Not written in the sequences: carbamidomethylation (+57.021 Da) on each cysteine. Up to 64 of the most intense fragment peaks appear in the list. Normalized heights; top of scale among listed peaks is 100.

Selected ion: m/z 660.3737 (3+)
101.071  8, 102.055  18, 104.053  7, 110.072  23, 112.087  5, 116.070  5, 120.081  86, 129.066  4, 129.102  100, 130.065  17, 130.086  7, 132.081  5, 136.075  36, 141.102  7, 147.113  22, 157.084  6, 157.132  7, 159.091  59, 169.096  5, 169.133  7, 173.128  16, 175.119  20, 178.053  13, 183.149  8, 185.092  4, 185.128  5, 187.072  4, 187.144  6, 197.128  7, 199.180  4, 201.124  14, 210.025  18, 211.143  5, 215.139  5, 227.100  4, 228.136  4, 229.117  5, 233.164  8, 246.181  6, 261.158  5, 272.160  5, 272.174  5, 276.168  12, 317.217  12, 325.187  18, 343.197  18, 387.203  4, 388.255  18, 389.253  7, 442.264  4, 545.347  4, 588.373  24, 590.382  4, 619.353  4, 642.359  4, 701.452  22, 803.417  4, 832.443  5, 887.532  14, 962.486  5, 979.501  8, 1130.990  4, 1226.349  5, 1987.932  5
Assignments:
147.11 y1 +K
246.18 y2 +V
317.22 y3 +A
388.26 y4 +A
588.37 y6 +SL
701.45 y7 +I
887.53 y8 +W
276.17 b2 +FK
389.25 b3 +I
979.50 b8
129.10 y1-H2O
130.09 y1-NH3
272.16 internal SLA
343.20 internal SLAA
387.20 internal WIS
120.08 immonium F
159.09 immonium W
Proposed sequence: FKIFNTNNLWISLAAVK
Probability correct: 99%
Chemical formula: C95H147N23O23; Monoisotopic mass: 1978.1040 Da; Matched intensity: 52%; Backbone bonds with an ion: 10 of 16; Neutral mass: 1978.099 Da

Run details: The biological material was derived from Homo sapiens. Experimental condition: material: peripheral blood mononuclear cells; treatment: untreated control; extract: cytoplasmic proteins; method: LC-MS/MS, Q Exactive. The peptides come from proteins digested with trypsin. Fragmentation: HCD.